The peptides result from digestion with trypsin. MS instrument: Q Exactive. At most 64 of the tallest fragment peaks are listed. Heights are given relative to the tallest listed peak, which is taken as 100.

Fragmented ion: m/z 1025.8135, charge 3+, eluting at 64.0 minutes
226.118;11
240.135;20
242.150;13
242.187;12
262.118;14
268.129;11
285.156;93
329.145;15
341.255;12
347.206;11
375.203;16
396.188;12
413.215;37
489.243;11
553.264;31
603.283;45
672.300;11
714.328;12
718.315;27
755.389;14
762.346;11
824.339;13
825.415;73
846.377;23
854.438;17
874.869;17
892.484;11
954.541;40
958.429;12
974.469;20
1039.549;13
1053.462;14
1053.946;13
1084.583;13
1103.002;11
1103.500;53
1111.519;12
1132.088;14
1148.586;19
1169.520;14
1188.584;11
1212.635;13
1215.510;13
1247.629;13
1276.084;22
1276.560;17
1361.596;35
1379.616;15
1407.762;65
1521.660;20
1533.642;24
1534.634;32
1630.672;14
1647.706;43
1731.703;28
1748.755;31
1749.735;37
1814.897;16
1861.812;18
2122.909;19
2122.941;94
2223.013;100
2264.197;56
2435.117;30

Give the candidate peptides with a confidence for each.
- NGIQIDNVVGGFITNGDEEEKQDNNNNK: very high, 99%

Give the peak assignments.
[(242.150, "internal IQ"), (262.118, "internal GGF"), (268.129, "b(3)-NH3"), (285.156, "b(3)"), (329.145, "internal DNV"), (375.203, "y(3)"), (396.188, "b(4)-NH3"), (413.215, "b(4)"), (489.243, "y(4)"), (603.283, "y(5)"), (672.300, "y(11)-H2O^2"), (718.315, "y(6)"), (824.339, "y(14)^2"), (846.377, "y(7)"), (854.438, "b(8)"), (874.869, "y(15)^2"), (974.469, "y(8)"), (1053.462, "y(19)-NH3^2"), (1103.002, "y(20)-NH3^2"), (1103.500, "y(9)"), (1111.519, "y(20)^2"), (1215.510, "y(10)-NH3"), (1361.596, "y(11)"), (1533.642, "y(13)"), (1534.634, "y(13) M+1"), (1630.672, "y(14)-NH3"), (1647.706, "y(14)"), (1731.703, "y(15)-NH3"), (1748.755, "y(15)"), (1861.812, "y(16)"), (2122.941, "y(19)"), (2435.117, "y(22)")]

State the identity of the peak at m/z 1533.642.
m/z 1533.642 is due to y(13), that is, the last 13 residues (GDEEEKQDNNNNK), charge 1+.